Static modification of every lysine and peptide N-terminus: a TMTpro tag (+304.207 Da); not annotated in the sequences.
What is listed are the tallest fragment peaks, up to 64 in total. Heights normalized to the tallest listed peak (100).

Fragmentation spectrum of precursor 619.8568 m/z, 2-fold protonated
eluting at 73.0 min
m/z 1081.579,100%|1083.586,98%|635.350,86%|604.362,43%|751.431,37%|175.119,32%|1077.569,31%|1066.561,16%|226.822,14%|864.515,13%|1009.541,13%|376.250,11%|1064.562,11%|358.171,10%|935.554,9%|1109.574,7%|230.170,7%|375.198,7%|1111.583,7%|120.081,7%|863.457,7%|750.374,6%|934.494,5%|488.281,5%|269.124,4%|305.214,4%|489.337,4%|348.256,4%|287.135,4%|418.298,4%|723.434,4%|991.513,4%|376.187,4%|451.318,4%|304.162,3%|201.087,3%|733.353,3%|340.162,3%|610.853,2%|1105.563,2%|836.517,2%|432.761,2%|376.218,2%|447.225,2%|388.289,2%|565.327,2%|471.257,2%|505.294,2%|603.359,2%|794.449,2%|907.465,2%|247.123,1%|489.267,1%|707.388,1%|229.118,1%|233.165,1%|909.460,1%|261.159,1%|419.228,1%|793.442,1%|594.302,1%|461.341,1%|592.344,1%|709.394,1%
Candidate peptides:
- ALDFIAER (confidence 99%)
Chemical formula: C50[13C]7H92N12[15N]2O16
Theoretical neutral mass: 1237.6991 Da
Error: -0.1 ppm
Measured neutral mass: 1237.699 Da
Annotation:
y1 175.119
y2 304.162
y3 375.198
y4 488.281
y5 635.350
y6 750.374
y7 863.457
b1 376.250
b2 489.337
b3 604.362
b4 751.431
b5 864.515
b6 935.554
y2-NH3 287.135
y3-NH3 358.171
y4-NH3 471.257
y6-NH3 733.353
a1 348.256
a2 461.341
a4 723.434
a5 836.517
precursor-H2O++ 610.853
internal AE 201.087
internal LD 229.118
internal FI-CO 233.165
internal FI 261.159
internal LDF 376.187
internal DFIA 447.225
internal LDFI 489.267
immonium F 120.081
tag ion 305.214

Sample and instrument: Proteins were digested with trypsin. MS used: Orbitrap Fusion Lumos.